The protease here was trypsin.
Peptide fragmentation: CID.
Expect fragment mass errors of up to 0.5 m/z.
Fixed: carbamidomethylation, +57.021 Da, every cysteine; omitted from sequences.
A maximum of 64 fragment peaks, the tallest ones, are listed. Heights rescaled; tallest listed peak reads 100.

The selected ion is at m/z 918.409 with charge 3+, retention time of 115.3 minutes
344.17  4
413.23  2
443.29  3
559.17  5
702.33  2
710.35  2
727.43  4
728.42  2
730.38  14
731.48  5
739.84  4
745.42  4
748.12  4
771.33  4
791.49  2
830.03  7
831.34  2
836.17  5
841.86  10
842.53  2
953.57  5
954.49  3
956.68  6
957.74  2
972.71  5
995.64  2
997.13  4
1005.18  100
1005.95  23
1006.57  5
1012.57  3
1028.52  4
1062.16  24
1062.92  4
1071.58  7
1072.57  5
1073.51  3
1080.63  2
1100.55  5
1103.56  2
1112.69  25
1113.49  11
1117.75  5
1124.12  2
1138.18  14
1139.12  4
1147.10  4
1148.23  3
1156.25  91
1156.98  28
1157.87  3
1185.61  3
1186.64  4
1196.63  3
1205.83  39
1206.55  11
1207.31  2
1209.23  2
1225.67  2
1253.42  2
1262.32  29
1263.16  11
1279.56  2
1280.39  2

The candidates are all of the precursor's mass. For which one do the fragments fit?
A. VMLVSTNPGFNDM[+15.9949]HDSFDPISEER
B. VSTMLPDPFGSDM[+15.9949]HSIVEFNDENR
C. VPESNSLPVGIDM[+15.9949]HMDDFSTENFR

(A)
Matched b and y ions stand at 17 for A, 4 for B and 2 for C.

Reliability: firm, 99%
Interpreted peaks:
- b3, 344.17
- b4, 443.29
- b7-H2O, 727.43
- y6, 730.38
- y6+i, 731.48
- y12²⁺, 739.84
- b7, 745.42
- y22³⁺, 841.86
- b8, 842.53
- y17²⁺, 1005.18
- b18²⁺, 1012.57
- b10-H2O, 1028.52
- y18²⁺, 1062.16
- y19²⁺, 1112.69
- y20²⁺, 1156.25
- y21²⁺, 1205.83
- b22²⁺, 1225.67
- y22²⁺, 1262.32